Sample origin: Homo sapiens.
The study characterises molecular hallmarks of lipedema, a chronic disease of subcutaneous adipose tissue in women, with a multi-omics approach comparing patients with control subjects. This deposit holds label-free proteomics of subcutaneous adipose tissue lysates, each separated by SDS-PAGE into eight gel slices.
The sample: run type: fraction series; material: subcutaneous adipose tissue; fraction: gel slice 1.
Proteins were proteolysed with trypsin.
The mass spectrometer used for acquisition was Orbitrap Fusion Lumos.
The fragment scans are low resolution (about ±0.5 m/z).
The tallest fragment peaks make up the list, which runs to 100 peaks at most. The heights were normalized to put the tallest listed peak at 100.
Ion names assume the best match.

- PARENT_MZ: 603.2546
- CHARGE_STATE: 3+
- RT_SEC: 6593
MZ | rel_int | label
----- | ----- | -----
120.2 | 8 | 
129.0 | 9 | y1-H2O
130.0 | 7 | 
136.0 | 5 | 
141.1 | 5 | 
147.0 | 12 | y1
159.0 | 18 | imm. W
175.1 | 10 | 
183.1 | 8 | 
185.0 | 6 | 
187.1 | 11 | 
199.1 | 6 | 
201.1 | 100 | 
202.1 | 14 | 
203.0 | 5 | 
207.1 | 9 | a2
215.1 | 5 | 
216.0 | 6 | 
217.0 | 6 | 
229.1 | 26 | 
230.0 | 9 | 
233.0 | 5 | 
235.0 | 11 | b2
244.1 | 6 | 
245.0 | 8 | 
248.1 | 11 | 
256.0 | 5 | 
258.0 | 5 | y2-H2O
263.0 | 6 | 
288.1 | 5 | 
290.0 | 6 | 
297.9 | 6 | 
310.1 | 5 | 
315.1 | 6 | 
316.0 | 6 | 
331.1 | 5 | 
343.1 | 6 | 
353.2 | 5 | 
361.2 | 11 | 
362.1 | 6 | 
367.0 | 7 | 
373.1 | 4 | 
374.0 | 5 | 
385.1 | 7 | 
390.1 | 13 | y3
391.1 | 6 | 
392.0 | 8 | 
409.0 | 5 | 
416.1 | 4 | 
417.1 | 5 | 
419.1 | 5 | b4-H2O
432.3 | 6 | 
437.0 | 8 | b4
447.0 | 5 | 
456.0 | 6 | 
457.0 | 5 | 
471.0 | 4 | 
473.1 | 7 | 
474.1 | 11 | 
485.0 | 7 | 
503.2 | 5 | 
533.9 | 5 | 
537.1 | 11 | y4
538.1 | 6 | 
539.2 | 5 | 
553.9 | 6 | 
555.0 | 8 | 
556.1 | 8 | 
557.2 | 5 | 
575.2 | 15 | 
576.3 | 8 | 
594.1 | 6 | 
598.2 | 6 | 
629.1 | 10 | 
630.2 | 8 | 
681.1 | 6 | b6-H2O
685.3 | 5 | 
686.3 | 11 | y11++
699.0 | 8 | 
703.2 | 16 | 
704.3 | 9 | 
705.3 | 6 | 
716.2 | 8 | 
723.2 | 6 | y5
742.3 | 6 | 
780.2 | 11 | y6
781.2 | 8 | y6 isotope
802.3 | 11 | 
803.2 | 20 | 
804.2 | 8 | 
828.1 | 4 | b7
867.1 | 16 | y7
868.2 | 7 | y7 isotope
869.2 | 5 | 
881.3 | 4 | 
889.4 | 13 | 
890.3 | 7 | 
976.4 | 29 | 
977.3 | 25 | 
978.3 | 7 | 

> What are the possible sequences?
1. FSSDFDELSGWM(ox)NEK	0.99

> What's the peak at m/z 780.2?
mz=780.2; ion=y6; description=the last 6 residues (GWMNEK), charge 1+

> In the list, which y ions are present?
y1, y3, y4, y5, y6, y7 and y11.